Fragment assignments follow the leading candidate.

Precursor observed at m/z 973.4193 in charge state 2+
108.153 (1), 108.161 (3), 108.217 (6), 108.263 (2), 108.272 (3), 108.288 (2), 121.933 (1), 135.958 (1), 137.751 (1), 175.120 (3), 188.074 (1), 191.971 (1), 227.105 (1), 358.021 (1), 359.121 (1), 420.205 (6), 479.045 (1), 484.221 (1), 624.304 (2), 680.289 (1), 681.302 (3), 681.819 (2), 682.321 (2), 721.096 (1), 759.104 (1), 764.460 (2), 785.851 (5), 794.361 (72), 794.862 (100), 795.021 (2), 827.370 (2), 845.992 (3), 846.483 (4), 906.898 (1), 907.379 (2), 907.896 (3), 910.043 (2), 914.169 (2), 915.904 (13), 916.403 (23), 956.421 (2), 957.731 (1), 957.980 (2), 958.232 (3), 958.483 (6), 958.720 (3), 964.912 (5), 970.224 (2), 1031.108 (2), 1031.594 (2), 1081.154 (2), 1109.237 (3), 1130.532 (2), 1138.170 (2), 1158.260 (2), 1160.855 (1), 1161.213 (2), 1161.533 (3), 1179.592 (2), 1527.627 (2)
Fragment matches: {"175.120": "y1", "359.121": "b3", "420.205": "y4", "680.289": "y6", "785.851": "y13-NH3 2+", "794.361": "y13 2+", "794.862": "y13 2+ isotope", "906.898": "y15-H2O 2+", "915.904": "y15 2+", "916.403": "y15 2+ isotope", "956.421": "b8", "964.912": "parent-NH3 2+"}
Sequence: DQDPENTRYFMEGMGR
Match probability: 99%
Elemental formula: C80H120N24O29S2 | Monoisotopic mass: 1944.8094 Da | Bonds covered: 6 of 15 | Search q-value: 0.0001 | Protein match: Methylase involved in ubiquinone/menaquinone biosynthesis (DEACI_1738, A0A8S0XZV2) | Protein positions: 117-132 | Taxon: Acididesulfobacillus acetoxydans | Measured neutral mass: 1944.824 Da | Order not fixed by the main ion series: Q2-D3, P4-R8, Y9-F10, M11-E12, G13-G15

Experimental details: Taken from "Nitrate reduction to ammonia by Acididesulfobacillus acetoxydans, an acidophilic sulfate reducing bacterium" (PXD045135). The origin of the sample is Acididesulfobacillus acetoxydans. The sample: strain: DSM 29876; material: cells; medium: anoxic basal medium with glycerol and yeast extract; time: mid-exponential phase; treatment: sulfate as electron acceptor (20 mM sulfate). Digestion of the proteins employed trypsin. Data were collected with HCD fragmentation on Orbitrap Exploris 480.